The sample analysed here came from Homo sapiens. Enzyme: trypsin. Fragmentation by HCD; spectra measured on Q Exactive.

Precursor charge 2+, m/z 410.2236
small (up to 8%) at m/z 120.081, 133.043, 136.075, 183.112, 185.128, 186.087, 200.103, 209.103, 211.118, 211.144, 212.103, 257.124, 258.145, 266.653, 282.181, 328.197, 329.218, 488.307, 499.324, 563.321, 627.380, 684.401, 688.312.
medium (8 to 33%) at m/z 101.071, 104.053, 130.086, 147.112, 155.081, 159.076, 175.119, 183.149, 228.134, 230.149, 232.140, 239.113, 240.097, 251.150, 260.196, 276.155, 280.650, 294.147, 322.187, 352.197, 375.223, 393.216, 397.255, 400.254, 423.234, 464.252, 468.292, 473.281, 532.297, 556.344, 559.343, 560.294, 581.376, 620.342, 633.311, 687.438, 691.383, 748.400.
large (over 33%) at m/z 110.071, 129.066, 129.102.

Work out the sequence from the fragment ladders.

The precursor m/z of 410.2236 at charge 2+ translates to a neutral mass of 818.433 Da.

y series (read from the C-terminus; start 19.018, water plus a proton):
y1 147.112: +128.094 = K
y2 294.147: +147.035 = M(+15.99)
y3 393.216: +99.069 = V
y4 464.252: +71.036 = A
y5 563.321: +99.069 = V
y6 620.342: +57.021 = G
y7 691.383: +71.041 = A
y8 748.400: +57.017 = G
Beyond the last y ion, up to the whole peptide (MH+): 71.04 = A

Series: b; read from: N-terminus; start: a proton (1.007):
b? 129.066: +128.059 = possibly Q, or A + G
b? 200.103: +71.037 = A
b? 257.124: +57.021 = G

AGAGVAVM[Oxidation]K is the matched peptide, and its calculated mass is 818.432 Da.

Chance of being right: 0.99
Labelled peaks: y1 = 147.11, y2 = 294.15, y3 = 393.22, y4 = 464.25, y5 = 563.32, y6 = 620.34, y7 = 691.38, y8 = 748.40, b2 = 129.07, b3 = 200.10, b4 = 257.12, y1-H2O = 129.10, y1-NH3 = 130.09, y2-CH4SO = 230.15, y3-CH4SO = 329.22, y4-CH4SO = 400.25, y5-CH4SO = 499.32, y6-CH4SO = 556.34, y7-CH4SO = 627.38, y8-CH4SO = 684.40, b4-H2O = 239.11, a2 = 101.07, internal GAG = 186.09, internal AGV = 228.13, immonium M = 104.05